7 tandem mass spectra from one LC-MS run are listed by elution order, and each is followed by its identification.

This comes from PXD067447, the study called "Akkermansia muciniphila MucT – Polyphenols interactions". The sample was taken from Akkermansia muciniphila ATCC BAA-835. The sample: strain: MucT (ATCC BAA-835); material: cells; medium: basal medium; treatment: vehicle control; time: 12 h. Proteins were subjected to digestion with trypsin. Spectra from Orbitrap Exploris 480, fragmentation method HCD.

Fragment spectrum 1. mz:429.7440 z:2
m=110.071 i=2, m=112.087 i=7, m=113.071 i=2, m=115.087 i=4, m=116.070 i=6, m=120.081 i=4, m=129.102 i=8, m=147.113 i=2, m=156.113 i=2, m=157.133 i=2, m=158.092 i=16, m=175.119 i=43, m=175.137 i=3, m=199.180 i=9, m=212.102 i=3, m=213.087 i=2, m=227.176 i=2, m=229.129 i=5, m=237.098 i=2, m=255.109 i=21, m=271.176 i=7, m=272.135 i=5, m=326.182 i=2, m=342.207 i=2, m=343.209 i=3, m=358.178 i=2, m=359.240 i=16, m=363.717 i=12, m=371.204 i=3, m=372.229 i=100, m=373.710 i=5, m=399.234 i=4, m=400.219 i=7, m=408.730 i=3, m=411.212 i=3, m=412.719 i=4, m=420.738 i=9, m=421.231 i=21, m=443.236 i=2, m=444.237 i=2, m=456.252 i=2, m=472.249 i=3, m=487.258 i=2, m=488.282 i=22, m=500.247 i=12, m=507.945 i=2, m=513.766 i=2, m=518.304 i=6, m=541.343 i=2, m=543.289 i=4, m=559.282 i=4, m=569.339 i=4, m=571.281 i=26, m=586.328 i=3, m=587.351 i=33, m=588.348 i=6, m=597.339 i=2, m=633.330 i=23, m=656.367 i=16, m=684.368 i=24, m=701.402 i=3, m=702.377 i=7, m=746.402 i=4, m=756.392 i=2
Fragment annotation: {"175.119": "y1", "359.240": "y3", "488.282": "y4", "587.351": "y5", "372.229": "y6(2+)", "272.135": "b2", "371.204": "b3", "500.247": "b4", "571.281": "b5", "684.368": "b6", "158.092": "y1-NH3", "271.176": "y2-NH3", "569.339": "y5-H2O", "363.717": "y6-NH3(2+)", "255.109": "b2-NH3", "343.209": "a3", "472.249": "a4", "543.289": "a5", "420.738": "parent-H2O(2+)", "421.231": "parent-NH3(2+)", "112.087": "Imm-R-NH3"}
Ranked matches:
#1 DRVEALR 0.99
Formula: C35H63N13O12
Share of listed intensity explained: 68%
Protein's organism: Akkermansia muciniphila
Measured neutral mass: 857.473 Da

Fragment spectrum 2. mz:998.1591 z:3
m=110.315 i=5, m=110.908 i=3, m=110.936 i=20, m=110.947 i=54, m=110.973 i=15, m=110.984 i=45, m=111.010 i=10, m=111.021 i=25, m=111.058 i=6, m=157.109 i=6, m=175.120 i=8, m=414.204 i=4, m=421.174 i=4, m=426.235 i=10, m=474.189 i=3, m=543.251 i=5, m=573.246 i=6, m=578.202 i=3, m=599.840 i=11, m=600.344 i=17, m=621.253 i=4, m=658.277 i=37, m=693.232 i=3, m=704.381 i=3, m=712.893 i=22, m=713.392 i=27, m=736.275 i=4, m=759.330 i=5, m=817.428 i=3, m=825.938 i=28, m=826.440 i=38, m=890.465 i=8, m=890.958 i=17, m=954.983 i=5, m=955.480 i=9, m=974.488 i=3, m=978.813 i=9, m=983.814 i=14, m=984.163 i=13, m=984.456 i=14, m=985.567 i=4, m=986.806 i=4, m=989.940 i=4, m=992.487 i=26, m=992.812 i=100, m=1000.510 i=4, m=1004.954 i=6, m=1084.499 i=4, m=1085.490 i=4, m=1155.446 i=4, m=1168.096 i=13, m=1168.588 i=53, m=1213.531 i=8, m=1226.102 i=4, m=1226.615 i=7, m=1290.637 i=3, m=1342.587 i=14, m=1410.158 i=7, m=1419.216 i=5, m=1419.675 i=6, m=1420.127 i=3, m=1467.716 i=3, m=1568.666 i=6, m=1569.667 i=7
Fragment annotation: {"175.120": "y1", "985.567": "y8", "599.840": "y10(2+)", "712.893": "y12(2+)", "825.938": "y14(2+)", "890.465": "y15(2+)", "954.983": "y16(2+)", "1168.096": "y20(2+)", "414.204": "b3", "543.251": "b4", "658.277": "b5", "759.330": "b6", "1084.499": "b9", "1213.531": "b10", "1342.587": "b11", "1568.666": "b13", "157.109": "y1-H2O", "704.381": "y12-NH3(2+)", "817.428": "y14-NH3(2+)", "1410.158": "y24-NH3(2+)", "992.487": "parent-NH3(3+)", "713.392": "y12(2+) 13C", "826.440": "y14(2+) 13C", "955.480": "y16(2+) 13C", "1569.667": "b13 13C"}
Ranked matches:
#1 RQEEDTPVEEEPEPEGRFPQPVKNR 0.90
Formula: C127H198N38O46
Share of listed intensity explained: 37%
Protein's organism: Akkermansia muciniphila
Measured neutral mass: 2991.455 Da

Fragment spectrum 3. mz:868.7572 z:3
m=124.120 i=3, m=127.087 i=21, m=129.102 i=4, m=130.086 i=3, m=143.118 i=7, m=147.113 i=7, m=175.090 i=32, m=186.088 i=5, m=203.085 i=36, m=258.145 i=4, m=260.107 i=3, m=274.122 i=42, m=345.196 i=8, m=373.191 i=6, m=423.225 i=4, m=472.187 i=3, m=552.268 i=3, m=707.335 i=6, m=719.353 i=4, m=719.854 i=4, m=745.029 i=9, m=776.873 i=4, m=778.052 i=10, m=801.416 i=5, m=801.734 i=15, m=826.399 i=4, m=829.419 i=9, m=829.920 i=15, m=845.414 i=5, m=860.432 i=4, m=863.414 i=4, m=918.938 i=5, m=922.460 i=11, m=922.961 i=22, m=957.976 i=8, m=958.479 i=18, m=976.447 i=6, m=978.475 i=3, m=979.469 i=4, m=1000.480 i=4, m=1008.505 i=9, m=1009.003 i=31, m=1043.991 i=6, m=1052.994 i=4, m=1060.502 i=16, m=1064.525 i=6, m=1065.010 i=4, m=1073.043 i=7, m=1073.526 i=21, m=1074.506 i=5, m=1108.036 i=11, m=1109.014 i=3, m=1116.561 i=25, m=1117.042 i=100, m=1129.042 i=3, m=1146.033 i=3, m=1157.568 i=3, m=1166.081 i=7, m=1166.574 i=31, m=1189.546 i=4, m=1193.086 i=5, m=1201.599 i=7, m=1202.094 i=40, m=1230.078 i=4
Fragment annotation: {"147.113": "y1", "423.225": "y3", "552.268": "y4", "978.475": "y8", "829.419": "y14(2+)", "922.460": "y15(2+)", "957.976": "y16(2+)", "1008.505": "y17(2+)", "1166.081": "y20(2+)", "1201.599": "y21(2+)", "203.085": "b2", "274.122": "b3", "373.191": "b4", "129.102": "y1-H2O", "130.086": "y1-NH3", "258.145": "y2-H2O", "863.414": "y7-H2O", "1116.561": "y9-H2O", "1108.036": "y19-NH3(2+)", "1157.568": "y20-NH3(2+)", "1193.086": "y21-NH3(2+)", "175.090": "a2", "345.196": "a4", "829.920": "y14(2+) 13C", "922.961": "y15(2+) 13C"}
Ranked matches:
#1 AMAVSETAWGSHKNRPSLEEFEK 0.99
Formula: C113H174N32O37S
Share of listed intensity explained: 39%
Protein's organism: Akkermansia muciniphila
Measured neutral mass: 2603.250 Da

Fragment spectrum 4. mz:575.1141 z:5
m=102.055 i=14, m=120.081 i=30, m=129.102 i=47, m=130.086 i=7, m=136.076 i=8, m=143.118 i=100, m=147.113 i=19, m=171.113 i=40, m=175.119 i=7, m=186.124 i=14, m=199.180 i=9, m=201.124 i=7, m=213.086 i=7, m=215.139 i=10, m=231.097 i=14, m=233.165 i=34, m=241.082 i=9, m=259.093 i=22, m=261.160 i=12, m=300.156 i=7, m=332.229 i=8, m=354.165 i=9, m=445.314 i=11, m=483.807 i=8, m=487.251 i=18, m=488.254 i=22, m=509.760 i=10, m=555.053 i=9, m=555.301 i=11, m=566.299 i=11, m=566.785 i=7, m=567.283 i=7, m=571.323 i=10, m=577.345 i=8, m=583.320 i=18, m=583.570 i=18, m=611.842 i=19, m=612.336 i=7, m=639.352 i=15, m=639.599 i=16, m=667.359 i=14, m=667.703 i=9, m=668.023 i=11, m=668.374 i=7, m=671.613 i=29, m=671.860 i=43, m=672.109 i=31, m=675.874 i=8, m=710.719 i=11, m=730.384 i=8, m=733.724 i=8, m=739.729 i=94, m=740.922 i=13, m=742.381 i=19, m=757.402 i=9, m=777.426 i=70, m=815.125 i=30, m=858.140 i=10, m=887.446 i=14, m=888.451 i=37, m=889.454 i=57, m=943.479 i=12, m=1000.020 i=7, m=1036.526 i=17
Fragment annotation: {"147.113": "y1", "332.229": "y3", "445.314": "y4", "667.703": "y17(3+)", "710.719": "y18(3+)", "739.729": "y19(3+)", "777.426": "y20(3+)", "815.125": "y21(3+)", "858.140": "y22(3+)", "171.113": "b2", "300.156": "b3", "639.352": "b11(2+)", "129.102": "y1-H2O", "130.086": "y1-NH3", "143.118": "a2", "102.055": "Imm-E"}
Ranked matches:
#1 AVEEIISELHRDHLREVPSSEIGKK 0.90
Formula: C124H207N37O41
Share of listed intensity explained: 40%
Protein's organism: Akkermansia muciniphila
Measured neutral mass: 2870.534 Da

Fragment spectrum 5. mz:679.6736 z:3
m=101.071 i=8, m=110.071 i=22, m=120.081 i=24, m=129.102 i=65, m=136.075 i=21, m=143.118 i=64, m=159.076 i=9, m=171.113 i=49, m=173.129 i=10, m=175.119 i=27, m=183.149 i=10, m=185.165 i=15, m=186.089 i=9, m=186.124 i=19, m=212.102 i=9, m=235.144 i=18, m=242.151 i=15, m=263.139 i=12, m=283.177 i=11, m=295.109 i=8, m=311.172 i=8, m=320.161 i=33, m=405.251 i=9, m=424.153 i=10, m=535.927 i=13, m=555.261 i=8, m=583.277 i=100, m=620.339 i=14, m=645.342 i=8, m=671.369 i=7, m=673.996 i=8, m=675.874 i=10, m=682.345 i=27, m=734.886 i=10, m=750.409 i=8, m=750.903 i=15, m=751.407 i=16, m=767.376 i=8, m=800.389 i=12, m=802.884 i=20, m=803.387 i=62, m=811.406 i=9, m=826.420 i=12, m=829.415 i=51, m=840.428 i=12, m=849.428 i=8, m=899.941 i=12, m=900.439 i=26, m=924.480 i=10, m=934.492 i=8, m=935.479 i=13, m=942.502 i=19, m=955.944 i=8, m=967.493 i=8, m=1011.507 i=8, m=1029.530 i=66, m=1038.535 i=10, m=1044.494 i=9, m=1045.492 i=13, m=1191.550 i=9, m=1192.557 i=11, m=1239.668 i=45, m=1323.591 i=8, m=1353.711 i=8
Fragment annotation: {"175.119": "y1", "555.261": "y5", "1044.494": "y10", "1191.550": "y11", "802.884": "y15(2+)", "263.139": "b2", "320.161": "b3", "235.144": "a2", "673.996": "parent-NH3(3+)", "283.177": "PGK internal", "110.071": "Imm-H", "120.081": "Imm-F", "136.075": "Imm-Y", "1192.557": "y11 13C"}
Ranked matches:
#1 VYGIPGKMFGGDLFHEGGR 0.90
Formula: C93H137N25O25S
Share of listed intensity explained: 19%
Protein's organism: Akkermansia muciniphila
Measured neutral mass: 2035.999 Da

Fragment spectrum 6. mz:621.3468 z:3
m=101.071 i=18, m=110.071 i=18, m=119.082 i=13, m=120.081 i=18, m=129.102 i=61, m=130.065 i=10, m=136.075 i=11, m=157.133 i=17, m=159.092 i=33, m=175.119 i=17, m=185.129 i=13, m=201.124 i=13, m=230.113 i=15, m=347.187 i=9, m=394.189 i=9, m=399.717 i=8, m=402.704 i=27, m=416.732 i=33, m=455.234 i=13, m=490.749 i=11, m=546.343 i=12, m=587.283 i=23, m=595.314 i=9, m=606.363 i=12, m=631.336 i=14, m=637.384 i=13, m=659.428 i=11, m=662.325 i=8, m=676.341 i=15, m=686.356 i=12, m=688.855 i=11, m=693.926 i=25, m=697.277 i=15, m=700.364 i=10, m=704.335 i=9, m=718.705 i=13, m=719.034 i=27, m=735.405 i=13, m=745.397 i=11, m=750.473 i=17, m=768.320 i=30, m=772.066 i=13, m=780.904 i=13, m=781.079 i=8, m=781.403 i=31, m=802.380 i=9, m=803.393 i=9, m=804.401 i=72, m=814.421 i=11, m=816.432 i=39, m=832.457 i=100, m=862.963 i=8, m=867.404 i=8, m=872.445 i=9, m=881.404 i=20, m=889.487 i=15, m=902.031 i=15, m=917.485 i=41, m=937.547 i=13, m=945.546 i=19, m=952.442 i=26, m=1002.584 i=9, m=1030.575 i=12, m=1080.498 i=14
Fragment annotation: {"606.363": "y6", "735.405": "y7", "832.457": "y8", "416.732": "y8(2+)", "945.546": "y9", "676.341": "b5", "804.401": "b6", "402.704": "b6(2+)", "917.485": "b7", "1030.575": "b8", "129.102": "y1-H2O", "394.189": "b6-NH3(2+)", "889.487": "a7", "587.283": "PEAFAA internal", "101.071": "Imm-Q", "120.081": "Imm-F", "136.075": "Imm-Y"}
Ranked matches:
#1 ERYLNQILPEAFAAVK 0.90
Formula: C86H136N22O24
Share of listed intensity explained: 42%
Protein's organism: Akkermansia muciniphila
Measured neutral mass: 1861.019 Da
Likely also present: KEISWHQALAMMMER [z=3] - y1 175.119, y6 768.320, b6 781.403, y7 881.404, y8 952.442, y9 1080.498

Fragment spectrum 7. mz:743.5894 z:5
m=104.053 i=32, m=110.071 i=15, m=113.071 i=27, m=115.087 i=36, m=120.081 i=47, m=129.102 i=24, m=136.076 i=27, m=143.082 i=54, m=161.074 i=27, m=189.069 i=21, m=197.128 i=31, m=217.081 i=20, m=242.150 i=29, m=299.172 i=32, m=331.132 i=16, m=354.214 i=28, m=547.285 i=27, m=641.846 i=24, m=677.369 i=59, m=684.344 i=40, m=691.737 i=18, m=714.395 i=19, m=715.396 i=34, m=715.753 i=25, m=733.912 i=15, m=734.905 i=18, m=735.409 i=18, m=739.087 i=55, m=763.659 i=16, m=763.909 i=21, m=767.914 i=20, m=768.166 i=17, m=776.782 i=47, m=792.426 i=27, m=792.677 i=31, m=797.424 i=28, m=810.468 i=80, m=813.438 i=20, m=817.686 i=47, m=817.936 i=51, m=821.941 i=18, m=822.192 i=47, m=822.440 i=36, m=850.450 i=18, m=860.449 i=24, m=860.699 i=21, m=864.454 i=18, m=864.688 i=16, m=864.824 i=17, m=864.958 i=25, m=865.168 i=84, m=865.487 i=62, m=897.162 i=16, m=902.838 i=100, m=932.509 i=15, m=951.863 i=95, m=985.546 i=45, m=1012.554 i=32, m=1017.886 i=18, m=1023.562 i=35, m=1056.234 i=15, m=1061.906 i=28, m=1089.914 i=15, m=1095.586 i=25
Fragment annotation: {"547.285": "y5", "684.344": "y6", "797.424": "y7", "1012.554": "y9", "641.846": "y12(2+)", "677.369": "y13(2+)", "733.912": "y14(2+)", "691.737": "y19(3+)", "715.396": "y20(3+)", "739.087": "y21(3+)", "776.782": "y22(3+)", "810.468": "y23(3+)", "864.824": "y24(3+)", "902.838": "y25(3+)", "951.863": "y26(3+)", "985.546": "y27(3+)", "1023.562": "y28(3+)", "1061.906": "y29(3+)", "1095.586": "y30(3+)", "143.082": "b2", "242.150": "b3", "299.172": "b4", "115.087": "a2", "161.074": "GM-CO internal", "189.069": "GM internal", "217.081": "TD internal", "104.053": "Imm-M", "110.071": "Imm-H", "120.081": "Imm-F", "136.076": "Imm-Y"}
Ranked matches:
#1 AAVGMTDNTFNYTLAALRLSHIANGVSKLHGEVSR 0.99
Formula: C161H261N49O50S
Share of listed intensity explained: 56%
Protein's organism: Akkermansia muciniphila
Measured neutral mass: 3712.911 Da